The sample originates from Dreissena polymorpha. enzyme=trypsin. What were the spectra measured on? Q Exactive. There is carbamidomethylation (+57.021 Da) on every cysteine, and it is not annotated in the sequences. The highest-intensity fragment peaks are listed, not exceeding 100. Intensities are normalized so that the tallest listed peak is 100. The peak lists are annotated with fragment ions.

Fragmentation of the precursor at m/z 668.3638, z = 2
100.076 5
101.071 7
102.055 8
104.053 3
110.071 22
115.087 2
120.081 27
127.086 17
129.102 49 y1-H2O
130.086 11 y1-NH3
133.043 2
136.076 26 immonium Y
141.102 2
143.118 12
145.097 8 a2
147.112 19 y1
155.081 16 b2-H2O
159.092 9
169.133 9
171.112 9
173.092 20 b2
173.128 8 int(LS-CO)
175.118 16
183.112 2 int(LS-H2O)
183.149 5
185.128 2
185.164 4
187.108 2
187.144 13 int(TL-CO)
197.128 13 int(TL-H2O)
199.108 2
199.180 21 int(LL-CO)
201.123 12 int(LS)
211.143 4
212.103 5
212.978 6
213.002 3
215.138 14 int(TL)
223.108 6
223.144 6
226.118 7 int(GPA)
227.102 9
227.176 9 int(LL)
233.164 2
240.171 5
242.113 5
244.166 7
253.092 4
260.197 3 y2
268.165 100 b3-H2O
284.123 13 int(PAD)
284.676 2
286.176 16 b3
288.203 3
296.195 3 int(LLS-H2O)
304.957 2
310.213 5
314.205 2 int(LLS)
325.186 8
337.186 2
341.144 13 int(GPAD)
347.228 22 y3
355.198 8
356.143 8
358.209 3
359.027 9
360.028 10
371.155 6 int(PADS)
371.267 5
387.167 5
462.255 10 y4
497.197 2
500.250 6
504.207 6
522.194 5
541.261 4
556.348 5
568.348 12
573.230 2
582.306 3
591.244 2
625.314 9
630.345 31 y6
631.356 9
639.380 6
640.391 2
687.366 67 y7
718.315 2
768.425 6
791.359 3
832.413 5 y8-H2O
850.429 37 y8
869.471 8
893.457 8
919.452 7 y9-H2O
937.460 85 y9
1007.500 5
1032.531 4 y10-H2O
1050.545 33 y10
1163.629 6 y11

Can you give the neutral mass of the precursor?
Using (m/z − 1.00728) × 2, the mass is 1334.713 Da.

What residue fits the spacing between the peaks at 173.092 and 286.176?
Peak-to-peak difference 113.084; matches leucine or isoleucine (L/I), residue mass 113.084.

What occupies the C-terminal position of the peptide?
Lysine, written K.

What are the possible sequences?
1. ATLLSYGPADSLK (0.99)

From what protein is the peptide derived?
galactosylceramidase (DPMN_165267, A0A9D4IWE6), residues 561 to 573.

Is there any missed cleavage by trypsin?
It has none.